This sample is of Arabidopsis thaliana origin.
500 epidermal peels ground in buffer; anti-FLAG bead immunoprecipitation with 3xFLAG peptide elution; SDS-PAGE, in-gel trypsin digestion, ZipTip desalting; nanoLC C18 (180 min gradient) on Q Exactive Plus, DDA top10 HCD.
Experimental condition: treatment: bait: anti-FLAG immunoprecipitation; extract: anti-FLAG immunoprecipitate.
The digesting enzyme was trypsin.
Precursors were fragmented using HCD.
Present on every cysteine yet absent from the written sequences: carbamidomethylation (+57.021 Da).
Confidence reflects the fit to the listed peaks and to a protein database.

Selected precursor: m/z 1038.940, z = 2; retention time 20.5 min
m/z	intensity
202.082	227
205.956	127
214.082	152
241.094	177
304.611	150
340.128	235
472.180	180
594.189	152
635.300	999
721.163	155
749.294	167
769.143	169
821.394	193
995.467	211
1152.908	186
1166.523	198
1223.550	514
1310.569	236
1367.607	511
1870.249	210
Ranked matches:
1) GGSSSGGGYGSGGGGSSSVKGSSGEA | highly likely, 90%
Elemental formula: C79H125N27O39
Theoretical neutral mass: 2075.8628 Da
Matched intensity: 67%
Bonds covered: 8 of 25
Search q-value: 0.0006
Protein's organism: Homo sapiens
Observed mass: 2075.865 Da
Peptide ends: one end was not made by the enzyme
Residues the ladder does not order: G1-S3, S4-Y9, S18-V19, K20-A26
Peak annotations: 635.300 (y7) | 821.394 (y9) | 995.467 (y11) | 1166.523 (y14) | 1223.550 (y15) | 1310.569 (y16) | 1367.607 (y17) | 202.082 (b3) | 472.180 (b7-H2O) | 749.294 (b10-H2O)